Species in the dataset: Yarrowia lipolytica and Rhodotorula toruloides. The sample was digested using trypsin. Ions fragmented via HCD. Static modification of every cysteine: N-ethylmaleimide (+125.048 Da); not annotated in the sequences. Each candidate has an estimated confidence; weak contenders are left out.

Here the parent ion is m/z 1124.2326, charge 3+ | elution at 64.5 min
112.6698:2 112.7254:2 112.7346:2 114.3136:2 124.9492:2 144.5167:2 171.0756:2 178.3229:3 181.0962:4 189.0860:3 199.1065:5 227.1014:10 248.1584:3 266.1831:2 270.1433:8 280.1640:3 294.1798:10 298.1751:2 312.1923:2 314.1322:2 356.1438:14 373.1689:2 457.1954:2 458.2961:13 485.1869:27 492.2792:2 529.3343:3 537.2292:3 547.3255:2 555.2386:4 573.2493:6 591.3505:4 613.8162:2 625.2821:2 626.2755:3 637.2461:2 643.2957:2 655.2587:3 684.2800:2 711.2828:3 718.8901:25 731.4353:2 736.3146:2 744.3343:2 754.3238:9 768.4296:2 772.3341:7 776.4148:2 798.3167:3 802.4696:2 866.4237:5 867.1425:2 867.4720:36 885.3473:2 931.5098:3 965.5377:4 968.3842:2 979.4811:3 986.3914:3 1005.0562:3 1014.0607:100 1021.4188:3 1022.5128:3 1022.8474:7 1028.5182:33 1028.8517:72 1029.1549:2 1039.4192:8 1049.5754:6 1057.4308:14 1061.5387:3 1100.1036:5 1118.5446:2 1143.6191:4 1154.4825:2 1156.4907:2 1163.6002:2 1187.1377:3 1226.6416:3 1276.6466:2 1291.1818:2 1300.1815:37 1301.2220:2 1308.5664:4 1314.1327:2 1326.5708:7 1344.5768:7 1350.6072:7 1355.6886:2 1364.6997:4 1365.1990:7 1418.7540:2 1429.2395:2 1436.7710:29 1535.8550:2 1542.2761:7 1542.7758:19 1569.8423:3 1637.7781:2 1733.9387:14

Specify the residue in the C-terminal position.
K = lysine.

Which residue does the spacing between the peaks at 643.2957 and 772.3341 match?
The interval measures 129.0384 and matches glutamate (E), residue mass 129.0426.

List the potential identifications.
  STVPEEEPESSTAPPVPTVPLTGHEATTAPLTK	secure

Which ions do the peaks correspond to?
248.16 is y2; 458.30 is y4; 529.33 is y5; 731.44 is y7; 802.47 is y8; 931.51 is y9; 1226.64 is y12; 613.82 is y12++; 1436.77 is y14; 718.89 is y14++; 1535.86 is y15; 768.43 is y15++; 1733.94 is y17; 867.47 is y17++; 965.54 is y19++; 1014.06 is y20++; 1049.58 is y21++; 1100.10 is y22++; 1143.62 is y23++; 1187.14 is y24++; 1300.18 is y26++; 1364.70 is y27++; 1429.24 is y28++; 1542.28 is y30++; 1028.52 is y30+++; 1061.54 is y31+++; 189.09 is b2; 643.30 is b6; 772.33 is b7; 1344.58 is b13; 1637.78 is b16; 1418.75 is y14-H2O; 1005.06 is y20-H2O++; 1291.18 is y26-H2O++; 1355.69 is y27-H2O++; 171.08 is b2-H2O; 270.14 is b3-H2O; 625.28 is b6-H2O; 754.32 is b7-H2O; 1154.48 is b11-H2O; 1326.57 is b13-H2O; 1118.54 is precursor-NH3+++; 181.10 is int. PT-H2O; 199.11 is int. PT; 227.10 is int. PE; 280.16 is int. TVP-H2O; 294.18 is int. PPV; 298.18 is int. TVP; 312.19 is int. PLT; 314.13 is int. PES; 356.14 is int. PEE; 485.19 is int. PEEE; 492.28 is int. PPVPT; 573.25 is int. PESSTA; 591.35 is int. PPVPTV; 711.28 is int. PEEEPE; 1028.85 is y30+++ M+1; 1365.20 is y27++ M+1; 1542.78 is y30++ M+1